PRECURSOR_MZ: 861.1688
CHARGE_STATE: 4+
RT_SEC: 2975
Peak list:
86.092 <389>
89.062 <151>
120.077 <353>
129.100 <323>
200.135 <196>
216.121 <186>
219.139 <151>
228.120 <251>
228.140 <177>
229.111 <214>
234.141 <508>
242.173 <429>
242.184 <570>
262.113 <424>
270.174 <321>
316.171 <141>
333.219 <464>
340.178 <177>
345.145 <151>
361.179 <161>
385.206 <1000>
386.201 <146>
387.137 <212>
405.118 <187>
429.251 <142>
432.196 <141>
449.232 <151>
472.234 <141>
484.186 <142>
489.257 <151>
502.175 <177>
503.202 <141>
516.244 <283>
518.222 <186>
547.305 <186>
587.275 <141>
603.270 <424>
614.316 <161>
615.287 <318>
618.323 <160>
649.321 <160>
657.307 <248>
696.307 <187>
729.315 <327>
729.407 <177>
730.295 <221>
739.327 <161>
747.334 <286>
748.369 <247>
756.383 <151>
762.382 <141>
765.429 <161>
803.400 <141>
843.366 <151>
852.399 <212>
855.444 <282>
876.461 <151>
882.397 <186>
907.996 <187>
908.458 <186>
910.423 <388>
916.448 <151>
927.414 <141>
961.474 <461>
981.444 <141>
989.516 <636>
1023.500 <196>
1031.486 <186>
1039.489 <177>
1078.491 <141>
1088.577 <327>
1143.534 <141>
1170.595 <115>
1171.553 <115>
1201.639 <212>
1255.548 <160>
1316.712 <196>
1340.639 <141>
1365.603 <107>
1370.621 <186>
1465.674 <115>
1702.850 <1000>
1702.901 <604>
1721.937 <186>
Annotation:
  234.141 y2
  333.219 y3
  547.305 y5
  803.400 y15²⁺
  1702.850 y16
  916.448 y17²⁺
  1039.489 y19²⁺
  270.174 b2
  385.206 b3
  516.244 b4
  603.270 b5
  747.334 b7
  910.423 b8
  1023.500 b9
  1170.595 y11-NH3
  729.315 b7-H2O
  129.100 a1
  242.184 a2
  882.397 a8
Sequence: [+57.0215]-VIDMSSGYLNLNFVEPSSEDIVHSFGVDVSK [about even]
Neutral mass: 3440.646 Da

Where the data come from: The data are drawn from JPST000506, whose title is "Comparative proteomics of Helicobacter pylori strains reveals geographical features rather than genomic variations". The sample: organism: Helicobacter pylori. The protein sample was treated with trypsin for digestion.